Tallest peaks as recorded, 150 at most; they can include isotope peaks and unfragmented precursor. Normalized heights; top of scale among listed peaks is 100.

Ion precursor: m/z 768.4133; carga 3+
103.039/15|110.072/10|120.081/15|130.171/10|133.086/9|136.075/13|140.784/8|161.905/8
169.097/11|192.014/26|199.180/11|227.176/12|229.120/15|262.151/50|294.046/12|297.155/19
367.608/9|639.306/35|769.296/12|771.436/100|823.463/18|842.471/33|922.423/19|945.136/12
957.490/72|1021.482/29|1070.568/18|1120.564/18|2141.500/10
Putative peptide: VGGEPAQPGEVVLLDAPALLDSR, highly likely
Formula: C101H167N27O34
Precursor mass error: +0.5 ppm
Intensity explained: 68%
Cleavages seen: 9 of 22
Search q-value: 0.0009
Measured neutral mass: 2302.218 Da
Residues whose order the peaks leave open: V1-Q7, P8-E10, P17-D21, S22-R23
Explained peaks: internal PA at 169.097, internal LL-CO at 199.180, internal LL at 227.176, y(2) at 262.151, internal PAQ at 297.155, b(7) at 639.306, y(7) at 771.436, y(8) at 842.471, b(10) at 922.423, y(9) at 957.490, b(11) at 1021.482, y(10) at 1070.568, b(12) at 1120.564

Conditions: The sample was digested using trypsin. The instrument used was Orbitrap Fusion. Processing: isotope clusters collapsed and converted to charge 1; other peaks left as measured.